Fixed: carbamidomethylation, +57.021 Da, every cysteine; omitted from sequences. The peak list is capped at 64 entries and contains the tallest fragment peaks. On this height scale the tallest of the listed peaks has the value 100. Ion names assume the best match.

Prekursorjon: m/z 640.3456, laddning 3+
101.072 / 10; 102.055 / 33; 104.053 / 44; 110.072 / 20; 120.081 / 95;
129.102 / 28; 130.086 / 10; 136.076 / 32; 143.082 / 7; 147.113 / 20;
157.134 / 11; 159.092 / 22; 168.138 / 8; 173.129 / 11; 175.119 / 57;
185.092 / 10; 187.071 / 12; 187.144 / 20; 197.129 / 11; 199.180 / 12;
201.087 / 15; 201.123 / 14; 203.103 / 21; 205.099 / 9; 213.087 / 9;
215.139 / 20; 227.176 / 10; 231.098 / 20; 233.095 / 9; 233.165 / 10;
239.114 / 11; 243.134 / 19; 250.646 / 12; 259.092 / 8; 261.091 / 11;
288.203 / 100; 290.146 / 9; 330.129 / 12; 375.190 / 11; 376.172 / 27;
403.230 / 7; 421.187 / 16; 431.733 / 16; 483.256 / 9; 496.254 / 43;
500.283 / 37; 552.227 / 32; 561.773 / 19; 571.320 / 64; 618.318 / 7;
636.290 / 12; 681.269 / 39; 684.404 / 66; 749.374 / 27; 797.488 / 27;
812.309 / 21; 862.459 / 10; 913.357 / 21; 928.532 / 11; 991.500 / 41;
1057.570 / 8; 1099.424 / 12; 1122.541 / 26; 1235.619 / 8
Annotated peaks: y1 (175.12), y2 (288.20), y3 (403.23), y4 (500.28), y4++ (250.65), y5 (571.32), y6 (684.40), y7 (797.49), y8 (928.53), y9 (1057.57), b2 (239.11), b3 (376.17), b5 (636.29), b6 (749.37), b6++ (375.19), b7 (862.46), b7++ (431.73), b8 (991.50), b8++ (496.25), b9 (1122.54), b9++ (561.77), b10 (1235.62), b10++ (618.32), y4-NH3 (483.26), internal PD-CO (185.09), internal LL-CO (199.18), internal PD (213.09), internal LE-CO (215.14), internal LL (227.18), internal EM-CO (233.10), internal LE (243.13), internal EM (261.09), E immonium (102.06), M immonium (104.05), H immonium (110.07), Y immonium (136.08)
Rank 1: THHPYLLEMLLAPDIR
Est. probability: 99%
Elemental formula: C88H139N23O23S
Calculated monoisotopic mass: 1918.0135 Da
Precursor mass error: +0.8 ppm
Cleavages seen: 13 of 15
Source protein: FMR1-interacting protein NUFIP1 (NUFIP1, Q9UHK0)
Position in protein: 449-464
Taxon: Homo sapiens
Stretches of unproven order: T1-H2, P4-Y5

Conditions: Sampled organism(s): Homo sapiens. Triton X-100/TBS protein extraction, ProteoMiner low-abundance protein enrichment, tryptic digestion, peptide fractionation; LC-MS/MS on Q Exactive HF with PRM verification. Experimental condition: material: bladder tissue; method: LC-MS/MS, Q Exactive HF. Protein cleavage by trypsin. The data were collected using HCD fragmentation.